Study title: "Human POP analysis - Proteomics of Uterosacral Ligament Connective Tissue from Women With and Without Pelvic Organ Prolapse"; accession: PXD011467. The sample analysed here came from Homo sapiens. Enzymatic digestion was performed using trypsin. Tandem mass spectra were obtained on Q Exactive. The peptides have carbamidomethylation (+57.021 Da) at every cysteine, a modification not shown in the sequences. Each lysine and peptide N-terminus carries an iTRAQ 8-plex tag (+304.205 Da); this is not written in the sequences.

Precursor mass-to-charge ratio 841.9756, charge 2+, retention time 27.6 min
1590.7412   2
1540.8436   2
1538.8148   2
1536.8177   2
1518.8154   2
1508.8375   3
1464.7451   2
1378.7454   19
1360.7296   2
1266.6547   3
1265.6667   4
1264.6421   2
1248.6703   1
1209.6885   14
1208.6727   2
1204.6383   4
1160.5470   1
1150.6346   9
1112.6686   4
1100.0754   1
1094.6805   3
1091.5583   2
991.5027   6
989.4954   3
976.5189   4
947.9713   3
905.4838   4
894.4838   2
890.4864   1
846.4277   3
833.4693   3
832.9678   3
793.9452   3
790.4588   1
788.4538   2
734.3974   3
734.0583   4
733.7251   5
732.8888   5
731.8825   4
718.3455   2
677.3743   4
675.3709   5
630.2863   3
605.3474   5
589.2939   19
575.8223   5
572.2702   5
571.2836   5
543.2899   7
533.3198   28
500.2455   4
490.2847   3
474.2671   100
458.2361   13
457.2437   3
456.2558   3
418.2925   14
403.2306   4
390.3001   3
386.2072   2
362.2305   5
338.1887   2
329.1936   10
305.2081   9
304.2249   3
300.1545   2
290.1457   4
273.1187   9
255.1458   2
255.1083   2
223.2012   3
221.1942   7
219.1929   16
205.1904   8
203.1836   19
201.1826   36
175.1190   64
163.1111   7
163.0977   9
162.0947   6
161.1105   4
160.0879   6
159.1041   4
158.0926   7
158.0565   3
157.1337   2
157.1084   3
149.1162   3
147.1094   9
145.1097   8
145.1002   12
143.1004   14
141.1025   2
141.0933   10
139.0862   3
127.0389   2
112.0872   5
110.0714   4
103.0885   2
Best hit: LDKEN[Deamidated]AIDR
Confidence: about even
Other candidates: LDKEN[Deamidated]ALDR [about even]
These differ only by I and L, which have the same mass.
Peak identities (first sequence): 474.2671 = y4; 175.1190 = y1; 533.3198 = b2; 589.2939 = y5; 418.2925 = b1; 1209.6885 = b5; 273.1187 = y2-NH3; 1150.6346 = y7; 158.0926 = y1-NH3; 571.2836 = y5-H2O; 575.8223 = y7 2+; 572.2702 = y5-NH3; 112.0872 = R-NH3 immonium; 605.3474 = b5 2+; 290.1457 = y2; 677.3743 = int. DKE; 1265.6667 = y8; 403.2306 = y3; 833.4693 = precursor-NH3 2+; 1508.8375 = b8; 456.2558 = y4-H2O; 1094.6805 = b4; 390.3001 = a1; 157.1084 = y1-H2O; 457.2437 = y4-NH3; 832.9678 = precursor-H2O 2+; 718.3455 = y6; 300.1545 = int. N[Deamidated]AI; 386.2072 = y3-NH3